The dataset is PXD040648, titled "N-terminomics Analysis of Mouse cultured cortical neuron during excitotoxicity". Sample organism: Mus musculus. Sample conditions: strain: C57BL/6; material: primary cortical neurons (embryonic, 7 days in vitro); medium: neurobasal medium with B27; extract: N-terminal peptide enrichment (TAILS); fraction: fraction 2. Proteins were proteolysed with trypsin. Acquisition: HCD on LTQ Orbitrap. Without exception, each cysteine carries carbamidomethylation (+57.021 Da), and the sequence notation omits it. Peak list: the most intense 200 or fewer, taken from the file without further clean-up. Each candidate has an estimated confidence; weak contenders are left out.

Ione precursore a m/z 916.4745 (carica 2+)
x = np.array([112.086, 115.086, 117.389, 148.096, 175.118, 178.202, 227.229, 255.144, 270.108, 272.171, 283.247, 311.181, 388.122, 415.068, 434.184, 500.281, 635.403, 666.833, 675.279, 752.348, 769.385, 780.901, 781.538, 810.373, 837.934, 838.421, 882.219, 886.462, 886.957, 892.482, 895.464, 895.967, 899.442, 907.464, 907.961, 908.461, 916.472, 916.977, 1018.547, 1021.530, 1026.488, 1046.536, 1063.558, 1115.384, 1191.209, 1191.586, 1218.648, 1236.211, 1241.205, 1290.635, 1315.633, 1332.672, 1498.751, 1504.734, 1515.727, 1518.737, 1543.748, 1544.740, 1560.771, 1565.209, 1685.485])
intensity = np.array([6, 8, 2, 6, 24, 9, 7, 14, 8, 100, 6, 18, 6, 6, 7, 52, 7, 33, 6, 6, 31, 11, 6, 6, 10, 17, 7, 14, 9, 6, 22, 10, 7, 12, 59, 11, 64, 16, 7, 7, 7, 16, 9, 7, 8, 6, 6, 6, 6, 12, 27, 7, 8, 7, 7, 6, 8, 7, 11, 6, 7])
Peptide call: GPRPIREAGEPGDVEPR (0.90)
Error: +0.4 ppm
Intensity explained: 65%
Bond coverage: 6 of 16
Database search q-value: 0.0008
From protein: Ras GTPase-activating protein-binding protein 1 (G3bp1, P97855)
Observed mass: 1830.934 Da
Fragment matches:
112.086  Imm-R-NH3
175.118  y1
255.144  y2-NH3
270.108  int. PGD
272.171  y2
311.181  b3
500.281  y4
666.833  b13^2
752.348  y7-NH3
769.385  y7
907.464  p-H2O^2
907.961  p-NH3^2
908.461  p-NH3^2 isotope
916.472  p^2
916.977  p^2 isotope
1026.488  y10
1046.536  b10-NH3
1063.558  b10
1315.633  b13-NH3
1332.672  b13
1504.734  y14-NH3
1543.748  b15-NH3
1544.740  b15-NH3 isotope
1560.771  b15